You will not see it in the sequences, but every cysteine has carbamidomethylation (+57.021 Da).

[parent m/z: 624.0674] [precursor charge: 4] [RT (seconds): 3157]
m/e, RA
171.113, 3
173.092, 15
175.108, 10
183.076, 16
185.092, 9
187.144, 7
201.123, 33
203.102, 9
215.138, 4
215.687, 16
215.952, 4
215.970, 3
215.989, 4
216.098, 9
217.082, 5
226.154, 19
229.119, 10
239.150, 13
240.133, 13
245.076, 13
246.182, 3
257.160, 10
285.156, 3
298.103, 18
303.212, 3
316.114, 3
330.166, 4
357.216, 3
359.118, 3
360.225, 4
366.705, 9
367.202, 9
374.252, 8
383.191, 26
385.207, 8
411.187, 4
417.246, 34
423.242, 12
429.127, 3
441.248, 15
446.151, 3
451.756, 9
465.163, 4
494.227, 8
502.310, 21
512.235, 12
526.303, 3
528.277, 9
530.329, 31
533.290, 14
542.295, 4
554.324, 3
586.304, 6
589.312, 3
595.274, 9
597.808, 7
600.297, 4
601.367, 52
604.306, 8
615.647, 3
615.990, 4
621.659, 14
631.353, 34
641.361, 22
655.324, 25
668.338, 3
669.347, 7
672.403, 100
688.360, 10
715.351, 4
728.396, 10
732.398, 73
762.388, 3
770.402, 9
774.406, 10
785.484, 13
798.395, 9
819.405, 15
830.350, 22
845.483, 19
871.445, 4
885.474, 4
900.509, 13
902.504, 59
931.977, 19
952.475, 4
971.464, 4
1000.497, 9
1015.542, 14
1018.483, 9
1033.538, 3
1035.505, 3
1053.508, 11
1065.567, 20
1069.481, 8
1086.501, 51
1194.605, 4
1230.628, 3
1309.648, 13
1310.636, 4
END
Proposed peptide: EADITTPKNTIDEYGLTEQARK (prob. 99%)
Modified residues: none | Error: +0.4 ppm | Explained intensity: 39% | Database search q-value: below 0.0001 | Organism: Streptococcus mutans | Neutral mass: 2492.240 Da
Fragment assignments: a2 = 173.092 | b2-H2O = 183.076 | b3-H2O = 298.103 | y2 = 303.212 | b3 = 316.114 | internal DIT = 330.166 | y6++ = 366.705 | y3 = 374.252 | b4-H2O = 411.187 | y7++ = 423.242 | internal TPKN = 441.248 | y8++ = 451.756 | internal DEYG = 465.163 | y4 = 502.310 | b5-H2O = 512.235 | y9++ = 533.290 | y15+++ = 589.312 | y10++ = 597.808 | y16+++ = 621.659 | y5 = 631.353 | y11++ = 655.324 | y6 = 732.398 | y13++ = 762.388 | y14++ = 819.405 | y7 = 845.483 | y8-NH3 = 885.474 | y8 = 902.504 | y16++ = 931.977 | b9-H2O = 952.475 | b10-H2O = 1053.508 | y9 = 1065.567 | y10 = 1194.605 | y11 = 1309.648

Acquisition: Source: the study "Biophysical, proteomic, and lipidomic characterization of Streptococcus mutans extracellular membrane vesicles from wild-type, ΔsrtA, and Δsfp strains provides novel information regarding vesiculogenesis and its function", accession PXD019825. Source species: Streptococcus mutans serotype C. Bligh and Dyer protein extraction, trypsin/Lys-C digestion, nanoLC on C18 with a 260 min gradient, Q Exactive HF Orbitrap, label-free, data-dependent acquisition. Recorded for this sample: material: cytoplasmic membrane; medium: Terleckyj defined medium; genotype: sfp deletion. The peptides result from digestion with trypsin. Acquisition was done on Q Exactive HF.